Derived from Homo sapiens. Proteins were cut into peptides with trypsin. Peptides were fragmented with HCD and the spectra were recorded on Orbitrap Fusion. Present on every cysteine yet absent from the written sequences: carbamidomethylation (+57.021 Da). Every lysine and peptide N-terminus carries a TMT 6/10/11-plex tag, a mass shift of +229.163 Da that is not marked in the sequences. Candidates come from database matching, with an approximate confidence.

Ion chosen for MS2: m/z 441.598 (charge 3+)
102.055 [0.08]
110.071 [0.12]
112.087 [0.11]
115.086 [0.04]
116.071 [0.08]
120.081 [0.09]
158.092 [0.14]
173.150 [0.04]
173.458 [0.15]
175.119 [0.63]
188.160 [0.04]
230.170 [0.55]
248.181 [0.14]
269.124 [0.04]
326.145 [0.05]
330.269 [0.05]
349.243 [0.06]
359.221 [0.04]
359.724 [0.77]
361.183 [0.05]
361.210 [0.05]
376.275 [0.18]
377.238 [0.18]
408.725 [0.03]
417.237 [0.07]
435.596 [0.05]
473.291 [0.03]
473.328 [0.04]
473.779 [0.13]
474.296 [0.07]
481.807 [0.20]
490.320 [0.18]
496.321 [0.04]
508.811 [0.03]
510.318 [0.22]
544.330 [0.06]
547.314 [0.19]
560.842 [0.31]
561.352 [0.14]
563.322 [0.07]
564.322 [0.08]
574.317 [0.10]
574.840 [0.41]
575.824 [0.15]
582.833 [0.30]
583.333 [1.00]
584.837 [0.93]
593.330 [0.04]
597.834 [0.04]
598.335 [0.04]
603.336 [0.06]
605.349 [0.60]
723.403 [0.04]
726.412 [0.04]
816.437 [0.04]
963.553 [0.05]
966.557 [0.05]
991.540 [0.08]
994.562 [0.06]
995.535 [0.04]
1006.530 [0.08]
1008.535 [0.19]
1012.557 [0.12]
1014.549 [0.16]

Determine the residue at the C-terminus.
R, that is, arginine.

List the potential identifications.
FLDKGER
Match probability: 99%
Close rivals: n/a

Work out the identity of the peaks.
102.055 -> Imm-E; 112.087 -> Imm-R-17; 120.081 -> Imm-F; 158.092 -> y1-17; 175.119 -> y1; 230.170 -> cleaved tag; 349.243 -> a1; 359.724 -> y4^2; 361.183 -> y3; 377.238 -> b1; 408.725 -> y5-17^2; 417.237 -> y5^2; 435.596 -> precursor-18^3; 473.291 -> b4-17^2; 473.779 -> y6^2; 481.807 -> b4^2; 490.320 -> b2; 510.318 -> b5^2; 544.330 -> internal-KGE; 574.840 -> b6^2; 605.349 -> b3; 816.437 -> y5-17